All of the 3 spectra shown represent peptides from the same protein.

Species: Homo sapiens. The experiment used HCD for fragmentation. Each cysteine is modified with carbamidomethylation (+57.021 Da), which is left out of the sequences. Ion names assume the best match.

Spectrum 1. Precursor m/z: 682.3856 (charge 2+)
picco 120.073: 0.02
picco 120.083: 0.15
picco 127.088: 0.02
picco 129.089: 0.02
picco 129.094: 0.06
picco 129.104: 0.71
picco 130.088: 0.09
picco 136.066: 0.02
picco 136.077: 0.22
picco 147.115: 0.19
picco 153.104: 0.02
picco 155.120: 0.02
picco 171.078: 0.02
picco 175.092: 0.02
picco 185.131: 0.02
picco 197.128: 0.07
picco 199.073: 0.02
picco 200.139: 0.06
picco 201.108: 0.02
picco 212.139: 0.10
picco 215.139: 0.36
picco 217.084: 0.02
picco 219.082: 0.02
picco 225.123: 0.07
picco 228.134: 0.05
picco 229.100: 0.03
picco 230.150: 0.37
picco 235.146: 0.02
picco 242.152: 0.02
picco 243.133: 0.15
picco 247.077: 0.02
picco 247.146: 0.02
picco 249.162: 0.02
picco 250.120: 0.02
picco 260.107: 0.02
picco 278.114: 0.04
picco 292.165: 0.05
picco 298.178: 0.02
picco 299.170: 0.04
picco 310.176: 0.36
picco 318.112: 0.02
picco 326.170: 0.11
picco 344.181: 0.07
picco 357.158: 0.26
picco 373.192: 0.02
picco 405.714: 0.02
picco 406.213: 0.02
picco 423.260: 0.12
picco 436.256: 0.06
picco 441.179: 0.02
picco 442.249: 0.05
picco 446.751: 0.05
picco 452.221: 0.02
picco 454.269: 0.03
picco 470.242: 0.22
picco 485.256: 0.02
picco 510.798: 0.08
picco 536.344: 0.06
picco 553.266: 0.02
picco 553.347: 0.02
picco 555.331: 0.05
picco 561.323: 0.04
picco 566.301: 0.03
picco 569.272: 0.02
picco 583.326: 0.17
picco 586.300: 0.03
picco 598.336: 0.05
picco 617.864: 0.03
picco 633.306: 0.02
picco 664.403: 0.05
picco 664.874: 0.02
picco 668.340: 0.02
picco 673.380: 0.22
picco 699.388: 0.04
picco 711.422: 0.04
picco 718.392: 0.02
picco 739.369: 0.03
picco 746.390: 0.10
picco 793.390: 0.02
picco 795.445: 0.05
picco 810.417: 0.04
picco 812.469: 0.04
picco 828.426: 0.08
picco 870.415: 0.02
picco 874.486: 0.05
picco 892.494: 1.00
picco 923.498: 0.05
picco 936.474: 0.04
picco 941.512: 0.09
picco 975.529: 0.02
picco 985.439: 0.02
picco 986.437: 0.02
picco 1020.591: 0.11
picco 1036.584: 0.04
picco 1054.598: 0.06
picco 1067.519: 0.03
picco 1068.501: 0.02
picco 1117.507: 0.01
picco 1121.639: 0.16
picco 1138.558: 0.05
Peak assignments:
ion	m/z
y1 +K	147.115
y2 +Y	310.176
y3 +L	423.260
y4 +I	536.344
y5 +Q	664.403
y6 +M	795.445
y7 +P	892.494
y7++	446.751
y8 +K	1020.591
y8++	510.798
y9 +T	1121.639
y9++	561.323
y10++ +L	617.864
b2 +EL	243.133
b3 +T	344.181
b7	828.426
b8 +I	941.512
b9 +L	1054.598
y1-NH3	130.088
y2-H2O	292.165
b2-H2O	225.123
b3-H2O	326.170
b4-H2O	454.269
b7-H2O	810.417
b7-H2O++	405.714
b8-H2O	923.498
b9-H2O	1036.584
a2	215.139
precursor-H2O++	673.380
internal PM-CO	201.108
internal TK-H2O	212.139
internal PM	229.100
internal TK	230.150
internal QI	242.152
internal MQ	260.107
internal PMQ	357.158
internal MQI	373.192
internal PMQI	470.242
internal KPMQ	485.256
internal PMQIL	583.326
internal PMQILY	746.390
imm. Y	136.077
Proposed peptide: ELTKPMQILYK
Reliability: high

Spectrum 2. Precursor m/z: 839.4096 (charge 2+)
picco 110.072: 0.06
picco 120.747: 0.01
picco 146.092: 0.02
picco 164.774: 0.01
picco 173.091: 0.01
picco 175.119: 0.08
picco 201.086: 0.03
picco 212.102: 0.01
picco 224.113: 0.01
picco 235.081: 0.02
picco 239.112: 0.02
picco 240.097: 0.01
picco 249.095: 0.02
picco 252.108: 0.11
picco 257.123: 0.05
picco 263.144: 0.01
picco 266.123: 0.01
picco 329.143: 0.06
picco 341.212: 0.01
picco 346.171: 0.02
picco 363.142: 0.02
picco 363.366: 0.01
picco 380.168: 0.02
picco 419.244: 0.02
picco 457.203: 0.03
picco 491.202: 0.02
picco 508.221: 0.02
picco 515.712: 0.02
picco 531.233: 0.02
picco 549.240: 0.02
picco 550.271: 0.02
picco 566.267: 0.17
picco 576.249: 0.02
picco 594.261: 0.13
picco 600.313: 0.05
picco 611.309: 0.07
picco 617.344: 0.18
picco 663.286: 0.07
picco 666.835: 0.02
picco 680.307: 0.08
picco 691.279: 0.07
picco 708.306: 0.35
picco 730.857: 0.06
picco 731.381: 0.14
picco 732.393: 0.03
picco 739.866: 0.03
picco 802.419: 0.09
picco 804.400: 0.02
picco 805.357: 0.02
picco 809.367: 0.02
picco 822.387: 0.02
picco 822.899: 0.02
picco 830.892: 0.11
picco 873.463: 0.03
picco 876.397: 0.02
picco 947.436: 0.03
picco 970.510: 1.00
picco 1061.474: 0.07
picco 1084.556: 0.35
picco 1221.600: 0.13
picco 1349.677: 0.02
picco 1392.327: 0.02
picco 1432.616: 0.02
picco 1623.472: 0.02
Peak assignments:
ion	m/z
y1 +R	175.119
y3 +MI	419.244
y5 +PT	617.344
y6 +N	731.381
y7 +A	802.419
y8 +A	873.463
y9 +P	970.510
y10 +N	1084.556
y11 +H	1221.600
y11++	611.309
y12 +Q	1349.677
b2 +AE	201.086
b3 +Q	329.143
b4 +Q	457.203
b5 +H	594.261
b6 +N	708.306
b7 +P	805.357
b8 +A	876.397
b9 +A	947.436
b10 +N	1061.474
b10++	531.233
y5-NH3	600.313
y12-NH3++	666.835
y13-NH3++	730.857
b5-H2O	576.249
b6-NH3	691.279
a2	173.091
a5	566.267
a6	680.307
precursor-NH3++	830.892
internal NP	212.102
internal HN-CO	224.113
internal HN	252.108
internal QQ	257.123
internal QH	266.123
internal QHN	380.168
internal QQHN	508.221
imm. H	110.072
Proposed peptide: AEQQHNPAANPTMIR
Reliability: high

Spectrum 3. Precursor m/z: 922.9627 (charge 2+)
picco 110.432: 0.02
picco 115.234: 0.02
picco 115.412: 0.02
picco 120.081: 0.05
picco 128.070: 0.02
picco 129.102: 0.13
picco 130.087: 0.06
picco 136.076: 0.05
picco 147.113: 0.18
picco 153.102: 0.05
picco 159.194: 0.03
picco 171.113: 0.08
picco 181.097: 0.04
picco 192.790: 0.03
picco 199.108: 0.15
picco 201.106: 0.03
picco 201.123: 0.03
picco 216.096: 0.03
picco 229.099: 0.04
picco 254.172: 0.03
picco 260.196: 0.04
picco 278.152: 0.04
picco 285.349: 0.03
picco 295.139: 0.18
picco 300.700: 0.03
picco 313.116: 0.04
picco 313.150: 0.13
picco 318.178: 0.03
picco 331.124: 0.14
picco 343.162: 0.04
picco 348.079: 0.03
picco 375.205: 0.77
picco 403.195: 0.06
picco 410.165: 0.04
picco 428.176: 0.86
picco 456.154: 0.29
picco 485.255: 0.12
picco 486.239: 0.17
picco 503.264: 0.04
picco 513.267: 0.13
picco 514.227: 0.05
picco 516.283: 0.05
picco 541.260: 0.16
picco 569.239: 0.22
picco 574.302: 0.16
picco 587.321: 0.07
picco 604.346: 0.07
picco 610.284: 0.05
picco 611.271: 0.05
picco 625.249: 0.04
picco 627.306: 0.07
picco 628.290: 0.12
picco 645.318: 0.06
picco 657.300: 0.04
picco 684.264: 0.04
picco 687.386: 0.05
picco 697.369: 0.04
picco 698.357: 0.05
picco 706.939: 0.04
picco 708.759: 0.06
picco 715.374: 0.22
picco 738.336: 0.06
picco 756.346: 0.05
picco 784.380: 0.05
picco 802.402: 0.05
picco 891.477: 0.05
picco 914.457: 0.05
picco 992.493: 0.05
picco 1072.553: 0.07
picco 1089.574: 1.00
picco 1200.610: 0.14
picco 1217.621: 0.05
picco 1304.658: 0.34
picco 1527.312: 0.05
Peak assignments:
ion	m/z
y1 +K	147.113
y2 +M	278.152
y3 +P	375.205
y4 +Q	503.264
y5 +A	574.302
y6 +L	687.386
y8 +GF	891.477
y10 +PT	1089.574
y11 +Q	1217.621
y12 +S	1304.658
b2 +PT	199.108
b3 +N	313.150
b4 +D	428.176
b5 +L	541.260
b6 +S	628.290
b7 +Q	756.346
y1-H2O	129.102
y1-NH3	130.087
y4-H2O	485.255
y4-NH3	486.239
y10-NH3	1072.553
y11-NH3	1200.610
b2-H2O	181.097
b3-H2O	295.139
b4-H2O	410.165
b6-H2O	610.284
b6-NH3	611.271
b7-H2O	738.336
a2	171.113
a5	513.267
precursor-NH3++	914.457
internal PM-CO	201.106
internal LS	201.123
internal TN	216.096
internal PM	229.099
internal GFL	318.178
internal TND	331.124
internal NDL	343.162
internal PTGF	403.195
internal PTGFL	516.283
internal PTGFLA	587.321
imm. F	120.081
Proposed peptide: PTNDLSQPTGFLAQPMK
Reliability: high

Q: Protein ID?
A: CCR4-NOT transcription complex subunit 1 (CNOT1, A5YKK6).